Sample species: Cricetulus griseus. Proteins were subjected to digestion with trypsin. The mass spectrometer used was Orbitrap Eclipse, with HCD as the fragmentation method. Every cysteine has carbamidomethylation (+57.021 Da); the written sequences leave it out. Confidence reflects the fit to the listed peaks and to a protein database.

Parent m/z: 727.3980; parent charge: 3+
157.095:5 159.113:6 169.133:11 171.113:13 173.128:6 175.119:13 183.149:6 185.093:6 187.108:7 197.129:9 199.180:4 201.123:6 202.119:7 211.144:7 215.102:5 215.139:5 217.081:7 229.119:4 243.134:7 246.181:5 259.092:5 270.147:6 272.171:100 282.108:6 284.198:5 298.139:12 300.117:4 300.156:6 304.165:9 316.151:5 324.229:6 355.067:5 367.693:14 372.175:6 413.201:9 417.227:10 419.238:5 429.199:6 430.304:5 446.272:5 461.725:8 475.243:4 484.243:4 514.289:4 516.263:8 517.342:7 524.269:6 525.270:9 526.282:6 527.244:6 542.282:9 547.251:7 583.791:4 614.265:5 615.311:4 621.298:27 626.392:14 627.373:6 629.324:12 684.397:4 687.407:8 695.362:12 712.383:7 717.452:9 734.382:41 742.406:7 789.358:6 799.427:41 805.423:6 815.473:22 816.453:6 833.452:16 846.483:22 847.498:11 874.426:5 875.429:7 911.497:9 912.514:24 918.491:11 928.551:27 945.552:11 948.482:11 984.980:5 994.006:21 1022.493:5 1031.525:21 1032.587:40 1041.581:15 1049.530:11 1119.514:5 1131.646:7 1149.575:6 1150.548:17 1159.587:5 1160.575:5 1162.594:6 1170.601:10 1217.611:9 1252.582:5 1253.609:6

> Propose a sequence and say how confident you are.
HSEGPLIVDTVSVESLSALVK (prob. 99%)

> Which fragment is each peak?
246.181 y2+, 430.304 y4+, 517.342 y5+, 717.452 y7+, 846.483 y8+, 945.552 y9+, 1032.587 y10+, 1131.646 y11+, 621.298 b6+, 734.382 b7+, 367.693 b7++, 833.452 b8+, 417.227 b8++, 948.482 b9+, 1049.530 b10+, 525.270 b10++, 928.551 y9-NH3+, 1031.525 b10-H2O+, 516.263 b10-H2O++, 1217.611 b12-H2O+, 284.198 ALV internal, 298.139 VDT-H2O internal, 316.151 VDT internal, 324.229 PLI internal